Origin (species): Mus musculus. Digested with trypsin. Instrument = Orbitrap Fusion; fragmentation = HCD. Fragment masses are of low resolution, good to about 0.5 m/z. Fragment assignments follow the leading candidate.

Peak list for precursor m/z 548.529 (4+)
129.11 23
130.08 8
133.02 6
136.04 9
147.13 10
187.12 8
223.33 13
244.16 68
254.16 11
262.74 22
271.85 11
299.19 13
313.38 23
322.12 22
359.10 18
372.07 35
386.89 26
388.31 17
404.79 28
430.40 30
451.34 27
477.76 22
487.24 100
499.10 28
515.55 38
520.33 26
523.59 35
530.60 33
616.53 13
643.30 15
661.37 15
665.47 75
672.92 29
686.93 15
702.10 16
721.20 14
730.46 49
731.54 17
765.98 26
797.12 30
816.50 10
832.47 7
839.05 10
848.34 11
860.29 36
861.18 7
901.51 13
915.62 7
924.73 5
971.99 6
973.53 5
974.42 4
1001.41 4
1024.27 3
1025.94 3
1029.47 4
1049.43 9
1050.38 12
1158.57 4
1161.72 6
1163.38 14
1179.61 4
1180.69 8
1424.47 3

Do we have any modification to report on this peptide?
Negative.

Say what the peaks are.
y(1) (147.13); y(4) (487.24); y(7)++ (386.89); y(8)++ (451.34); y(9) (1029.47); y(9)++ (515.55); y(12)++ (672.92); y(13)++ (730.46); y(14)++ (765.98); y(15)++ (816.50); y(16)++ (860.29); b(2) (244.16); b(3) (372.07); b(6) (661.37); b(10) (1049.43); b(6)-H2O (643.30); a(1) or y(1)-H2O (129.11); y(8) or b(17)++ (901.51)

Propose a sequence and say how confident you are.
RSQTSTADSDLKEDGIPSRK (99%)

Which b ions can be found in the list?
b2, b3, b6 and b10.

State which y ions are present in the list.
y1, y4, y7, y8, y9, y12, y13, y14, y15 and y16.

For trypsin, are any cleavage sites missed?
Missed cleavages: 3; C-terminal to R1, K12 and R19.